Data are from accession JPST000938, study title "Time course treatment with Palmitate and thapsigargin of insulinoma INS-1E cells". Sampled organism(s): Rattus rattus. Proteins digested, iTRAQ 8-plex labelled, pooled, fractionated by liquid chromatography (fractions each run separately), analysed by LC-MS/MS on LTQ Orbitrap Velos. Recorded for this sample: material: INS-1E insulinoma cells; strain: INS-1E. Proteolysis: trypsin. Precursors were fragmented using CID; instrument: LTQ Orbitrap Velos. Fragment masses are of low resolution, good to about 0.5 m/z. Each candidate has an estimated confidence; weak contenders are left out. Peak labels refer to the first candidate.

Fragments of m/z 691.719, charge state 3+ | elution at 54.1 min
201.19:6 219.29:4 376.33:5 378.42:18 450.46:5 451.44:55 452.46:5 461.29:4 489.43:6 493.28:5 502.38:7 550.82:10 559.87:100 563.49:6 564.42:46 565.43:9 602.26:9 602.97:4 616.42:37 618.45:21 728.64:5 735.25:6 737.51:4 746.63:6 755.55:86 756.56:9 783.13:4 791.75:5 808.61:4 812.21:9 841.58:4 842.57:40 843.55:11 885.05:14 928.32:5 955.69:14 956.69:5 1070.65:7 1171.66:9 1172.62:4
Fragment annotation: 451.44 [y1 +K[iTRAQ8plex]] | 564.42 [y2 +I] | 842.57 [y4 +YD] | 955.69 [y5 +L] | 1070.65 [y6 +D] | 1171.66 [y7 +T] | 728.64 [y9^2 +HF] | 376.33 [b1 +[iTRAQ8plex]-A] | 489.43 [b2 +L] | 618.45 [b3 +E] | 378.42 [b4^2 +H] | 502.38 [b6^2 +FT] | 559.87 [b7^2 +D] | 616.42 [b8^2 +L] | 812.21 [b11^2 +YDI] | 737.51 [b4-H2O] | 550.82 [b7-H2O^2] | 746.63 [b10-H2O^2] | 755.55 [b10^2 or b4] | 452.46 [y1 13C] | 565.43 [y2 13C] | 843.55 [y4 13C] | 956.69 [y5 13C] | 1172.62 [y7 13C]
Best hit: [iTRAQ8plex]-ALEHFTDLYDIK[iTRAQ8plex] - 99%
Formula: C82[13C]14H149N21[15N]2O27; Monoisotopic mass: 2072.1404 Da; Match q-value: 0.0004; Precursor neutral mass: 2072.135 Da